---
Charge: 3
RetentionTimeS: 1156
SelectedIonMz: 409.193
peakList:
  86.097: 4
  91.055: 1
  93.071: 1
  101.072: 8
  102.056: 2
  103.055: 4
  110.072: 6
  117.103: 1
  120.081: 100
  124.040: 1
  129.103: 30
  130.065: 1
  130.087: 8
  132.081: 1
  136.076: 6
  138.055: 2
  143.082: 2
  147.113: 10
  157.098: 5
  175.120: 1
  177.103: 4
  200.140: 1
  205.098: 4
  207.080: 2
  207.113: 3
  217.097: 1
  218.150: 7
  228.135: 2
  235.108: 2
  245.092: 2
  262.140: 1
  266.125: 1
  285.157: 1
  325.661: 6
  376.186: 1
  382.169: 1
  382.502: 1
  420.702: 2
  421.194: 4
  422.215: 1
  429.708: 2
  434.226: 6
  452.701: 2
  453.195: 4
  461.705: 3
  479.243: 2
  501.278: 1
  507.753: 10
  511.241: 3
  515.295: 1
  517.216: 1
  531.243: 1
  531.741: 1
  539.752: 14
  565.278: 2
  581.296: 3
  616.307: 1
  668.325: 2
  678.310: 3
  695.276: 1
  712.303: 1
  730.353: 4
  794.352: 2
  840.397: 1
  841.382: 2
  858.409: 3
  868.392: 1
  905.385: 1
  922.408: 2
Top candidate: FGVQNDRM(+15.99)DK - confident
PTMs: oxidation on M8
Elemental formula: C50H80N16O18S
Species: Sparus aurata
Peak labels:
Q immonium: 101.072
F immonium: 120.081
y1-H2O: 129.103
y1-NH3: 130.087
y1: 147.113
internal GV: 157.098
a2: 177.103
internal VQ-CO: 200.140
b2: 205.098
internal VQ: 228.135
y2: 262.140
internal GVQ: 285.157
y7-CH4SO²⁺: 429.708
y7-H2O²⁺: 452.701
y7-NH3²⁺: 453.195
y7²⁺: 461.705
y8-CH4SO²⁺: 479.243
y4-CH4SO: 501.278
y9-CH4SO²⁺: 507.753
y8²⁺: 511.241
y9-NH3²⁺: 531.243
y9-NH3²⁺ M+1: 531.741
y9²⁺: 539.752
y4: 565.278
y5-CH4SO: 616.307
y6-CH4SO: 730.353
y6: 794.352
y7-CH4SO: 858.409
y7-NH3: 905.385
y7: 922.408

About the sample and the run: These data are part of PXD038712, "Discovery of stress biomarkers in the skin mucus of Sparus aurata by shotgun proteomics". Sample species: Sparus aurata. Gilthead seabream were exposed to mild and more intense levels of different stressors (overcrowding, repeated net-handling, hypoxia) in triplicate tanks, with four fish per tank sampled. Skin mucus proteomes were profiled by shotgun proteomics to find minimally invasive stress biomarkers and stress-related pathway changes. Sample conditions: material: skin mucus; treatment: hypoxia. Digest: trypsin. Instrument used: Q Exactive.